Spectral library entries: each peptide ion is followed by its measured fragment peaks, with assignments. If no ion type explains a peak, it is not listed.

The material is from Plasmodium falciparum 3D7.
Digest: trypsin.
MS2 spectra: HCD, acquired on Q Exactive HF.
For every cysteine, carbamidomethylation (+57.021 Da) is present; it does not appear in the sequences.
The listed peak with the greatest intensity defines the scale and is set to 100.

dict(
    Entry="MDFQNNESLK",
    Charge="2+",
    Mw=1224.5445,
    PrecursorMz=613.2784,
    ions=[(86.097, 40, "imm(L/I)"), (101.071, 12, "imm(Q)"), (102.055, 14, "imm(E)"), (104.053, 73, "imm(M)"), (120.081, 100, "imm(F)"), (129.102, 29, "y1-H2O"), (130.086, 21, "y1-NH3"), (147.113, 34, "y1"), (219.080, 27, "a2"), (229.093, 8, "int NN"), (244.092, 6, "int NE"), (247.074, 50, "b2"), (260.196, 13, "y2"), (276.134, 11, "int FQ"), (347.229, 18, "y3"), (358.135, 6, "int NNE"), (394.140, 7, "b3"), (476.270, 8, "y4"), (590.314, 13, "y5"), (687.331, 8, "y6-NH3"), (704.359, 32, "y6"), (814.409, 6, "y7-H2O"), (815.390, 25, "y7-NH3"), (832.417, 14, "y7"), (979.487, 15, "y8"), (1094.508, 13, "y9")]
)
Assignment confidence: confident